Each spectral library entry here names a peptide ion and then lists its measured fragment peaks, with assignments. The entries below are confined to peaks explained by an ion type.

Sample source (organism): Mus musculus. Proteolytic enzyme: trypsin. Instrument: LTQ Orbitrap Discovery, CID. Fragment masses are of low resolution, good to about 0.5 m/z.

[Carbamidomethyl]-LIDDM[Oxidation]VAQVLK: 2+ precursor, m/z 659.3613
256.2 12 a2+
260.2 3 y2+
284.0 7 b2+
359.2 4 y3+
487.4 8 y4+
558.3 6 y5+
574.4 3 y10++
760.0 8 b6+
804.3 3 y7+
831.1 14 b7+
919.3 9 y8+
959.2 13 b8+
1016.3 2 y9-H2O+
1034.4 100 y9+
1035.4 2 y9+ iso1
1058.3 14 b9+
1059.4 1 b9+ iso1
1147.4 5 y10+
1171.2 34 b10+
Probability: 85%

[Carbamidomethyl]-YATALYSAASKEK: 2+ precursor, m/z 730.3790
264.1 19 a2+
276.2 5 y2+
292.0 17 b2+
375.1 15 b3-H2O+
393.1 6 b3+
446.1 45 b4-H2O+
447.1 7 b4-H2O+ iso1
464.0 21 b4+
491.3 8 y4+
549.2 3 a5+
559.1 14 b5-H2O+
562.3 15 y5+
577.3 13 b5+
578.2 4 b5+ iso1
584.8 12 y11++
620.4 8 y12++
633.3 11 y6+
634.5 3 y6+ iso1
809.3 5 b7-H2O+
865.4 7 y8-H2O+
883.4 100 y8+
884.4 25 y8+ iso1
969.4 3 b9+
996.4 43 y9+
997.4 15 y9+ iso1
1056.5 4 b10+
1067.4 31 y10+
1068.2 9 y10+ iso1
1168.4 72 y11+
1169.4 21 y11+ iso1
1295.5 6 b12-H2O+
Probability: 85%